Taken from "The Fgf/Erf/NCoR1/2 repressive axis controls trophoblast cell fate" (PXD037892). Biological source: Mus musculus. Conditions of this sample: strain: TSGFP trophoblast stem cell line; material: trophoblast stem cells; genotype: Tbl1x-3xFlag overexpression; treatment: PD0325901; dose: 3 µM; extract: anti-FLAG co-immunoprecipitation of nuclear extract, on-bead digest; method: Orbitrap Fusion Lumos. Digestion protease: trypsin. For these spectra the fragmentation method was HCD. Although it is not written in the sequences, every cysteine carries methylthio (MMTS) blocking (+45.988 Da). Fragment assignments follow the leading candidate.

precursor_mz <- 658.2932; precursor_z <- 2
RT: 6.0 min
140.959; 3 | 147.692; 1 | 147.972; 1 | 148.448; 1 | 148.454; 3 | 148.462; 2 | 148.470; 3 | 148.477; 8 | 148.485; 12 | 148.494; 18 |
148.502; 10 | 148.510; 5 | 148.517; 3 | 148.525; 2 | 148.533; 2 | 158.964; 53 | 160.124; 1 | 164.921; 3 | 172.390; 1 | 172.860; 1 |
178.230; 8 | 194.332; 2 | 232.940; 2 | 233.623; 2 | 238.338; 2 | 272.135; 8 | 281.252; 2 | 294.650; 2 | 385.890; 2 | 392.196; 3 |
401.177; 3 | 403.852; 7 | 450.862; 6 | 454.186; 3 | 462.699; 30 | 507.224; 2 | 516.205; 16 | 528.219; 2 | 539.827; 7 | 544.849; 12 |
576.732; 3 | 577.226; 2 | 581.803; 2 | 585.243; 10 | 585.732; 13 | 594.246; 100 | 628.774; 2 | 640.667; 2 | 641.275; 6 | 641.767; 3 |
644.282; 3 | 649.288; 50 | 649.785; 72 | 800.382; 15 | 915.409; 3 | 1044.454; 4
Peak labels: {"y3 +MNK": 392.20, "y4 +D": 507.22, "y5 +H": 644.28, "y6 +R": 800.38, "y7 +D": 915.41, "y8 +E": 1044.45, "b2 +RD": 272.14, "b3 +E": 401.18, "b4 +D": 516.21, "b7++ +RHD": 462.70, "b8++ +M": 528.22, "b9++ +N": 585.24, "b7-NH3++": 454.19, "b9-NH3++": 576.73, "precursor-H2O++": 649.29, "precursor-NH3++": 649.79}
First choice: RDEDRHDMNK (99%)
Chemical formula: C50H82N20O20S; Monoisotopic mass: 1314.5735 Da; Mass error: -1.3 ppm; Protein match: U5 small nuclear ribonucleoprotein 200 kDa helicase (Snrnp200, Q6P4T2); Taxon: Mus musculus; Neutral mass: 1314.572 Da; Stretches of unproven order: R1-D2